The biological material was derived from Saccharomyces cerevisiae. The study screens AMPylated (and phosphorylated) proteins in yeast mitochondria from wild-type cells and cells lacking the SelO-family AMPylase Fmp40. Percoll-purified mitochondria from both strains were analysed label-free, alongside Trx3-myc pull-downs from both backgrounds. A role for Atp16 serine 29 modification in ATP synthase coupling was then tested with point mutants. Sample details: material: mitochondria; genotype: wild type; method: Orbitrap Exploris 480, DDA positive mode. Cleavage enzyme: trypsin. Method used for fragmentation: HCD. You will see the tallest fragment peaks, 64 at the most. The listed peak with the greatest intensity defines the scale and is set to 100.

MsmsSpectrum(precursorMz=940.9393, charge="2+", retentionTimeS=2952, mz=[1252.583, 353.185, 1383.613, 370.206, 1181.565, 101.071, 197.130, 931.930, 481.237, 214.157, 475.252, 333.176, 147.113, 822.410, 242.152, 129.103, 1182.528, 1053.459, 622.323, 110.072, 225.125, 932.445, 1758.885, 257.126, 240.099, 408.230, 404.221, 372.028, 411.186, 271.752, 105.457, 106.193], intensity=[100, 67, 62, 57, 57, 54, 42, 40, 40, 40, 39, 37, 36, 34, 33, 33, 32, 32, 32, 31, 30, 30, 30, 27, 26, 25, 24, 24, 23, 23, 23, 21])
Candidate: QLQQMAETEEAFAAGEK
Probability: 99%
Molecular formula: C79H125N21O30S | Calculated monoisotopic mass: 1879.8622 Da | Mass error: +1.0 ppm | Intensity explained: 65% | Bond coverage: 10 of 16 | Source protein: Protein adenylyltransferase SelO, mitochondrial (FMP40, Q08968) | Species: Saccharomyces cerevisiae
What each peak is: 101.071 a1, 129.103 y1-H2O, 147.113 y1, 214.157 a2, 225.125 b2-NH3, 242.152 b2, 257.126 int(QQ), 333.176 y3, 353.185 b3-NH3, 370.206 b3, 404.221 y4, 475.252 y5, 481.237 b4-NH3, 622.323 y6, 822.410 y8, 931.930 precursor-H2O++, 1252.583 y12, 1383.613 y13